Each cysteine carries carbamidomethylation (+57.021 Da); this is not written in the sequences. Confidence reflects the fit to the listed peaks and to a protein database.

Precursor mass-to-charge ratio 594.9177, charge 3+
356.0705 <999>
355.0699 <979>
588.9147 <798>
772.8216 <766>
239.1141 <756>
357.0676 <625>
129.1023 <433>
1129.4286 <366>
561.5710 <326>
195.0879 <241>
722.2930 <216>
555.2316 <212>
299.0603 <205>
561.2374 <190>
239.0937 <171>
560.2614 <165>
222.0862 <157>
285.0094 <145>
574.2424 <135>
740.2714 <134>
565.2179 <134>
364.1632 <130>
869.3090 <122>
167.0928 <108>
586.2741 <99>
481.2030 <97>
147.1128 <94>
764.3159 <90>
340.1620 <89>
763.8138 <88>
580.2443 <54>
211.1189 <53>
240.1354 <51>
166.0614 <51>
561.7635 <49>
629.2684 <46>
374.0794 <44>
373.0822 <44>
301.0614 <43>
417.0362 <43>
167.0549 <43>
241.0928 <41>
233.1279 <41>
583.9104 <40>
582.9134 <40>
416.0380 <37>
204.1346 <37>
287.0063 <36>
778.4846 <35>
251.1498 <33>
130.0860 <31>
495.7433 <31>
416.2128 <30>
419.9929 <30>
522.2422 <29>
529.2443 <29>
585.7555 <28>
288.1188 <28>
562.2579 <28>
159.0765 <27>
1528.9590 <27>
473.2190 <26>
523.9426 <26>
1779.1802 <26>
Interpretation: THTGEKPYECSECGK
Probability correct: 60%
Could also be: THTGEKPYQ(deam)CSECGK, 30%
Annotated peaks, assuming the first:
356.0705 <999> = ?
355.0699 <979> = ?
588.9147 <798> = parent-18^3
772.8216 <766> = y13^2
239.1141 <756> = b2
357.0676 <625> = ?
129.1023 <433> = y1-18
1129.4286 <366> = y9
561.5710 <326> = y14^3 iso1
195.0879 <241> = ?
722.2930 <216> = y12^2
555.2316 <212> = ?
299.0603 <205> = ?
561.2374 <190> = y14^3
239.0937 <171> = ?
560.2614 <165> = ?
222.0862 <157> = ?
285.0094 <145> = ?
574.2424 <135> = ?
740.2714 <134> = y6
565.2179 <134> = y9^2
364.1632 <130> = y3
869.3090 <122> = y7
167.0928 <108> = ?
586.2741 <99> = ?
481.2030 <97> = ?
147.1128 <94> = y1
764.3159 <90> = y13-17^2
340.1620 <89> = b3
763.8138 <88> = y13-18^2
580.2443 <54> = y5
211.1189 <53> = a2
240.1354 <51> = ?
166.0614 <51> = ?
561.7635 <49> = ?
629.2684 <46> = y10^2
374.0794 <44> = ?
373.0822 <44> = ?
301.0614 <43> = ?
417.0362 <43> = ?
167.0549 <43> = ?
241.0928 <41> = ?
233.1279 <41> = ?
583.9104 <40> = ?
582.9134 <40> = ?
416.0380 <37> = ?
204.1346 <37> = y2
287.0063 <36> = ?
778.4846 <35> = ?
251.1498 <33> = ?
130.0860 <31> = y1-17
495.7433 <31> = ?
416.2128 <30> = int. TGEK
419.9929 <30> = ?
522.2422 <29> = b9^2
529.2443 <29> = ?
585.7555 <28> = ?
288.1188 <28> = int. TGE
562.2579 <28> = ?
159.0765 <27> = ?
1528.9590 <27> = ?
473.2190 <26> = ?
523.9426 <26> = ?
1779.1802 <26> = ?

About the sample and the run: Sample source (organism): Homo sapiens. The sample: strain: U2OS; treatment: untreated; time: 0 h; extract: His10-SUMO-2 conjugate purification (denaturing). For digestion, trypsin was used. The data were collected using HCD fragmentation.